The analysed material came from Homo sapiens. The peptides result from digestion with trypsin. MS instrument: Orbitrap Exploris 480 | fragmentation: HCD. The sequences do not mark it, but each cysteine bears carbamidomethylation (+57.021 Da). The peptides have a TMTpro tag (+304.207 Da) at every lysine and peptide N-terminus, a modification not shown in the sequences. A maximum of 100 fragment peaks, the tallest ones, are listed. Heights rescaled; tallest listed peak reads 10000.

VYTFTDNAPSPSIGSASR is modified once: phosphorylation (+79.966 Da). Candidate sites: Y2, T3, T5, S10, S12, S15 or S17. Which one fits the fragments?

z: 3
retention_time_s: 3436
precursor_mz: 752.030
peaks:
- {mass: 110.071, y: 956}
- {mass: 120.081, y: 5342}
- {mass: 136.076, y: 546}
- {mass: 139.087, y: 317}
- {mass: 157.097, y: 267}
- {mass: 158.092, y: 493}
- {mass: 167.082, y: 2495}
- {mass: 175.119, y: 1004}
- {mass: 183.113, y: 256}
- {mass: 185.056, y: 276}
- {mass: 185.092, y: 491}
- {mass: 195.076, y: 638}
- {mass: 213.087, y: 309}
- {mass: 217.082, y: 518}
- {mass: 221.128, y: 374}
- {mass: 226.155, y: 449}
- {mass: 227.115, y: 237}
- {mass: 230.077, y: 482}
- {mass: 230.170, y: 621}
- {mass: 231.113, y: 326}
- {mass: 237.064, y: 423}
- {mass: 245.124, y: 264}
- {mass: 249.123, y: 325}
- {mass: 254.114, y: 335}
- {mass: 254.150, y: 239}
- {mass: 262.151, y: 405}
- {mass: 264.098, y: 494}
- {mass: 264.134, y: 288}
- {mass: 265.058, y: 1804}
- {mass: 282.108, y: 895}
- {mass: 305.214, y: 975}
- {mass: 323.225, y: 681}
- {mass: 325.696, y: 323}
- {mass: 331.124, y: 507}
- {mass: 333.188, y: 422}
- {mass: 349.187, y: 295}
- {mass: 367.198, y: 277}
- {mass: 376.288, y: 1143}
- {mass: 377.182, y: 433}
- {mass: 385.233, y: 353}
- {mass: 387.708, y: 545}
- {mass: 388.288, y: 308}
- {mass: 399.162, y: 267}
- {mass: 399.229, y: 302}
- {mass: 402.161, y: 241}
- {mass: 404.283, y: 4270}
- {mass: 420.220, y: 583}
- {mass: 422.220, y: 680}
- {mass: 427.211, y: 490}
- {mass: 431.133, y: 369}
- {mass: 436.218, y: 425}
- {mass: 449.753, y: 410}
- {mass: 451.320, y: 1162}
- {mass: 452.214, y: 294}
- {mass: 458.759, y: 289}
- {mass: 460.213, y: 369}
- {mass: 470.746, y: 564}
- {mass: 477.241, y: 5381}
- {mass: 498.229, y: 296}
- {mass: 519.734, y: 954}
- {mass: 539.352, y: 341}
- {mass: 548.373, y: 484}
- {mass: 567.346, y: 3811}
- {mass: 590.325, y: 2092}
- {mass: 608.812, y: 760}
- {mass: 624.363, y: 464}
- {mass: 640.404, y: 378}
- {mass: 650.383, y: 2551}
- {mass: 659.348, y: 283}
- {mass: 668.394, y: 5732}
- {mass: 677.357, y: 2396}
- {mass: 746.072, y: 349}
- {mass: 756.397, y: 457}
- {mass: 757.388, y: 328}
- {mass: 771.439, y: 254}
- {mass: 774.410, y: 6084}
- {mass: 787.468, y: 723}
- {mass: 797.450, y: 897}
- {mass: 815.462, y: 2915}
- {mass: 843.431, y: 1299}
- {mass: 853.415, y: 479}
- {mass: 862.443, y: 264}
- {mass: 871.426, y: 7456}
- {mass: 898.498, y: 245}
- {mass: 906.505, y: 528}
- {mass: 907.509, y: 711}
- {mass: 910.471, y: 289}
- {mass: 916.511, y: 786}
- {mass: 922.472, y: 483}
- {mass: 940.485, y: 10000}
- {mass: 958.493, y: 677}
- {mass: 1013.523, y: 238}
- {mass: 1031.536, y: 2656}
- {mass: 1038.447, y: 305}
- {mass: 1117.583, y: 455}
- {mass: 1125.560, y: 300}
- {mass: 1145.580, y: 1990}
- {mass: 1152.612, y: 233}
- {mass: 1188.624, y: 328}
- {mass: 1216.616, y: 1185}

Compatible with y_8²⁺ at 387.708, y_7 at 677.357 and y_8 at 774.410: S10. Not compatible: S12. Ion(s) b_6 at 1031.536, b_7 at 1145.580 and b_8 at 1216.616: match for S10, no match for T5. For y_5 at 477.241, y_7 at 677.357 and y_8 at 774.410, S10 gives a match and placement on S15 gives none. With the modification at S10, the peptide reads VYTFTDNAPS(+79.97)PSIGSASR.

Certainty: 99%
What each peak is:
  120.081 imm(F)
  136.076 imm(Y)
  157.097 internal PS-CO
  158.092 y_1-NH3
  167.082 internal PS-H2O
  175.119 y_1
  185.092 internal PS
  217.082 internal TD
  221.128 internal TF-CO
  230.077 internal DN
  231.113 internal TF-H2O
  237.064 internal PS(+79.97)-CO
  245.124 y_2-NH3
  249.123 internal TF
  262.151 y_2
  265.058 internal PS(+79.97)
  305.214 intact tag
  331.124 internal TDN
  333.188 y_3
  376.288 a_1
  387.708 y_8²⁺
  402.161 internal TDNA
  404.283 b_1
  420.220 y_4
  422.220 y_9-H3PO4²⁺
  460.213 y_5-NH3
  470.746 y_10-H3PO4²⁺
  477.241 y_5
  519.734 y_10²⁺
  539.352 a_2
  567.346 b_2
  590.325 y_6
  640.404 a_3
  650.383 b_3-H2O
  659.348 y_7-H2O
  668.394 b_3
  677.357 y_7
  756.397 y_8-H2O
  757.388 y_8-NH3
  774.410 y_8
  787.468 a_4
  797.450 b_4-H2O
  815.462 b_4
  843.431 y_9-H3PO4
  898.498 b_5-H2O
  916.511 b_5
  940.485 y_10-H3PO4
  1013.523 b_6-H2O
  1031.536 b_6
  1117.583 a_7
  1125.560 y_12-H3PO4
  1145.580 b_7
  1188.624 a_8
  1216.616 b_8